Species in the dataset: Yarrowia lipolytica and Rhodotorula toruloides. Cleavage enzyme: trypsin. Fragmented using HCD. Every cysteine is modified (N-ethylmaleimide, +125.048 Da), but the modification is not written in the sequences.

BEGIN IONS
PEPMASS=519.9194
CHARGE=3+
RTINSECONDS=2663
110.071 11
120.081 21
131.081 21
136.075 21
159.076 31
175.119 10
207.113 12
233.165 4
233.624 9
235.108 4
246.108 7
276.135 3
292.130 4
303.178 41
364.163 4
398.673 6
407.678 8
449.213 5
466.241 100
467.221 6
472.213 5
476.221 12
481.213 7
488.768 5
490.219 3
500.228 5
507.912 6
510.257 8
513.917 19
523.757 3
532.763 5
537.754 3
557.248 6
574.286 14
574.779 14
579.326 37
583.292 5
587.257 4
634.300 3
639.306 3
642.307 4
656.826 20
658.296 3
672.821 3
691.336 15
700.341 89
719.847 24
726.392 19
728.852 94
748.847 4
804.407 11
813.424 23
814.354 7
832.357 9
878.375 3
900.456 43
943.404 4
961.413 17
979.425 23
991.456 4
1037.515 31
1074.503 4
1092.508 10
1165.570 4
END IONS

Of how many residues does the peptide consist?
Length: 14 residues.

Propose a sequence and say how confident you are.
TGSFQHSSFLYGAR (confidence 99%)

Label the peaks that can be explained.
110.071 immonium H | 120.081 immonium F | 131.081 a2+ | 136.075 immonium Y | 159.076 b2+ | 175.119 y1+ | 207.113 int(SF-CO) | 233.624 y4++ | 235.108 int(SF) | 246.108 b3+ | 276.135 int(FQ) | 292.130 int(GSF) | 303.178 y3+ | 364.163 b7-H2O++ | 407.678 b8-H2O++ | 449.213 y4-NH3+ | 466.241 y4+ | 481.213 b9-H2O++ | 490.219 b9++ | 500.228 int(SFQH) | 510.257 y9-H2O++ | 513.917 precursor-H2O+++ | 537.754 b10-H2O++ | 574.286 y10-H2O++ | 574.779 y10-NH3++ | 579.326 y5+ | 583.292 y10++ | 656.826 y11++ | 658.296 b6+ | 691.336 y12-H2O++ | 700.341 y12++ | 719.847 y13-H2O++ | 726.392 y6+ | 728.852 y13++ | 813.424 y7+ | 814.354 b8-H2O+ | 832.357 b8+ | 900.456 y8+ | 961.413 b9-H2O+ | 979.425 b9+ | 1037.515 y9+ | 1074.503 b10-H2O+ | 1092.508 b10+ | 1165.570 y10+

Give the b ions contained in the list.
b2, b3, b6, b8, b9 and b10.